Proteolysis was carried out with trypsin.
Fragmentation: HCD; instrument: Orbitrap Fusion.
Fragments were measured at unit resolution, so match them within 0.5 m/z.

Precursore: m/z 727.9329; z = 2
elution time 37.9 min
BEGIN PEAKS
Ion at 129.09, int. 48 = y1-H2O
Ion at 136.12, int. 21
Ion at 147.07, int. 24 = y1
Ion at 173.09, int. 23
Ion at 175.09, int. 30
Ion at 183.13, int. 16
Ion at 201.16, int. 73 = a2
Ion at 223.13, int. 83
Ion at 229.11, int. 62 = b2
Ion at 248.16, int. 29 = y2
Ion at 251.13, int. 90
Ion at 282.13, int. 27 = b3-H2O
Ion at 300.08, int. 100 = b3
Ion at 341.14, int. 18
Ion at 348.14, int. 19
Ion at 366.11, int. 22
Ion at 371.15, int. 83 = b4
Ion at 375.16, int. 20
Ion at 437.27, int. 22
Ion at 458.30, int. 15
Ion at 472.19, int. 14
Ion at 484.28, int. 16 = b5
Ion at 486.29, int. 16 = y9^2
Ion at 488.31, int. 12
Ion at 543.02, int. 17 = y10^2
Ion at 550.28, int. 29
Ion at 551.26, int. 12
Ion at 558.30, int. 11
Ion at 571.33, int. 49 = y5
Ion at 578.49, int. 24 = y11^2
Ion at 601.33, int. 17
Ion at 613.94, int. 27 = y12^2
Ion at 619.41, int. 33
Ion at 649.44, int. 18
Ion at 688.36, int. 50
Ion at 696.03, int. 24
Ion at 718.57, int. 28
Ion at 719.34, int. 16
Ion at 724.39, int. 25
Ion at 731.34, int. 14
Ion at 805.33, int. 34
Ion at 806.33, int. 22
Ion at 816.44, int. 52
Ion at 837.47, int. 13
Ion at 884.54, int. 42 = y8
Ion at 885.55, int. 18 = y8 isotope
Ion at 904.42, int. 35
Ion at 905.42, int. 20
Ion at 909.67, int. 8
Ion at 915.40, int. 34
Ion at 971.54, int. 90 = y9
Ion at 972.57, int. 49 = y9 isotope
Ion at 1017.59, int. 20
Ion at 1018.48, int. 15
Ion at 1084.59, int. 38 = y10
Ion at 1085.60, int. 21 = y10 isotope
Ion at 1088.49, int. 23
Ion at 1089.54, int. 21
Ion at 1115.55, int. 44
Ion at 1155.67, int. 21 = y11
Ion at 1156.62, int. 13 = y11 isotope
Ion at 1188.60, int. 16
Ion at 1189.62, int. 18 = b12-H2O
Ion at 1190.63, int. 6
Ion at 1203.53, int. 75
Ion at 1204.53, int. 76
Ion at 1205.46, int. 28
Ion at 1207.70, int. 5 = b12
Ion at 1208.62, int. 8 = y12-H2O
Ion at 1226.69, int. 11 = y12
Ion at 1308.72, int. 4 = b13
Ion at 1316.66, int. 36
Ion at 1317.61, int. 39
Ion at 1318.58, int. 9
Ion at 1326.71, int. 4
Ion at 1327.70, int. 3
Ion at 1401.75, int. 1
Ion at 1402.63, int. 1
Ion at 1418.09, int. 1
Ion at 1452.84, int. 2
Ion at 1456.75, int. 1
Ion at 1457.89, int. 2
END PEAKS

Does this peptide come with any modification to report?
No, none.

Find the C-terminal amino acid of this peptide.
K, lysine.

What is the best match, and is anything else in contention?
{"DLAAISGQKPLITK": 0.99}